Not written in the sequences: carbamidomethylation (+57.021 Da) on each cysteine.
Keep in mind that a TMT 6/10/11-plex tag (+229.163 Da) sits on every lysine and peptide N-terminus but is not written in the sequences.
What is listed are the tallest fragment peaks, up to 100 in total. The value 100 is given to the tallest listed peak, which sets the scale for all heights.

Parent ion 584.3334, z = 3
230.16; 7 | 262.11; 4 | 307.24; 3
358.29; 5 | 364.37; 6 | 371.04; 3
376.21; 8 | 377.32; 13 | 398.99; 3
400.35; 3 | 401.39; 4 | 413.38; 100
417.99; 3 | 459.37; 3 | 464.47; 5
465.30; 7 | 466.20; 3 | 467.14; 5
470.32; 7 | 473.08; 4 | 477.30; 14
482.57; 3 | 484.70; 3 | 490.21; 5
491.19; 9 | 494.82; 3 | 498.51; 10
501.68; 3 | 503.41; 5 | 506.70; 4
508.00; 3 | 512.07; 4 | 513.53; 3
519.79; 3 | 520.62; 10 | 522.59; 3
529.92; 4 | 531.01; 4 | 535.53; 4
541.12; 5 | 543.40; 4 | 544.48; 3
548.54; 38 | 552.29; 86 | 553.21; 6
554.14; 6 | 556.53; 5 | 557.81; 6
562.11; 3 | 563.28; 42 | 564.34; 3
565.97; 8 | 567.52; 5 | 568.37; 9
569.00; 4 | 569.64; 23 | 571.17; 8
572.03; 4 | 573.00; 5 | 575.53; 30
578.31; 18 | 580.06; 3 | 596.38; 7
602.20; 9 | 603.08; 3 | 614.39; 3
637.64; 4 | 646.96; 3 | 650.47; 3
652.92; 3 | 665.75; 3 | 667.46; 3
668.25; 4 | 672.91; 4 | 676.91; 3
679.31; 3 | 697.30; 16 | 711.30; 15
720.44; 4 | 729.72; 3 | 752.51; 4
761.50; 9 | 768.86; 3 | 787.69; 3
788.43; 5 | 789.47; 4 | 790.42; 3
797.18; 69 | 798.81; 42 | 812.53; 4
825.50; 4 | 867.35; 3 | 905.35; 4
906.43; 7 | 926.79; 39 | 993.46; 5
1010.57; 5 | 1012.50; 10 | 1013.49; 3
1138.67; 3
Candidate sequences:
1. QVRPDNTYATK (secure, 99%)
Modified residues: only the fixed ones
Mass error: +0.3 ppm
Matched intensity: 32%
Bonds covered: 8 of 10
Protein match: 5' nucleotidase family protein (PAPYR_9633, A0ABQ8U7V1)
Observed mass: 1749.978 Da
Order not fixed by the main ion series: V2-R3, P4-D5
Explained peaks:
376.21: y1
477.30: y2
548.54: y3
711.30: y4
812.53: y5
926.79: y6
1138.67: y8
569.64: y8(2+)
697.30: y10(2+)
825.50: b5
413.38: b5(2+)
520.62: b7(2+)
602.20: b8(2+)
578.31: parent-18(3+)

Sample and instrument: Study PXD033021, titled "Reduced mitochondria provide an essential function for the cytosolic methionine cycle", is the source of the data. In terms of species, the sample is from Paratrimastix pyriformis. Conditions of this sample: material: cells; tmt channels: differential centrifugation subcellular fractions (LOPIT). The protein sample was treated with trypsin for digestion. Peptides were fragmented with CID and the spectra were recorded on Orbitrap Fusion. Fragment tolerance: 0.5 m/z.